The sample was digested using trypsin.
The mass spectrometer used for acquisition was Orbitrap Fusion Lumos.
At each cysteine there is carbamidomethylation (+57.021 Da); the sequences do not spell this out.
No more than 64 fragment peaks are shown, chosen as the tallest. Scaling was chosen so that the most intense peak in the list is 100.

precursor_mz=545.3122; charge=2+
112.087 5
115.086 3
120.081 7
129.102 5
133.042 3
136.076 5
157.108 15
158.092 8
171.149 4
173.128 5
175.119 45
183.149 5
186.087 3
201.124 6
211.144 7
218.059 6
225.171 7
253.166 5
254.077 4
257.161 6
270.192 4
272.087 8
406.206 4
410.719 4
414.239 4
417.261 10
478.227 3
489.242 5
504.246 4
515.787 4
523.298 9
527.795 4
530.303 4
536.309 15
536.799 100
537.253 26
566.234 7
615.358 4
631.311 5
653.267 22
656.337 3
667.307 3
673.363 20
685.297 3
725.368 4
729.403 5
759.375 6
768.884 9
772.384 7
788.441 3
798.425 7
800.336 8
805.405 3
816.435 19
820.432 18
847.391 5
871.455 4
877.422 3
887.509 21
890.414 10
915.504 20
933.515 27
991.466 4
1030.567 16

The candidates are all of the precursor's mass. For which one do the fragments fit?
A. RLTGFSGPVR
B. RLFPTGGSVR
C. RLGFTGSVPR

Option B: RLFPTGGSVR. The b and y ion matches total 7 for A, 11 for B and 6 for C.

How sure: confident, 99%
Fragment ions:
mz,ion
112.087,immonium R-NH3
120.081,immonium F
157.108,y1-H2O
158.092,y1-NH3
175.119,y1
253.166,b2-NH3
257.161,y2-NH3
270.192,b2
410.719,y8++
417.261,b3
536.309,prec-H2O++
536.799,prec-NH3++
615.358,b5
656.337,y7-NH3
673.363,y7
729.403,b7
788.441,a8
798.425,b8-H2O
816.435,b8
820.432,y8
887.509,a9
915.504,b9
933.515,y9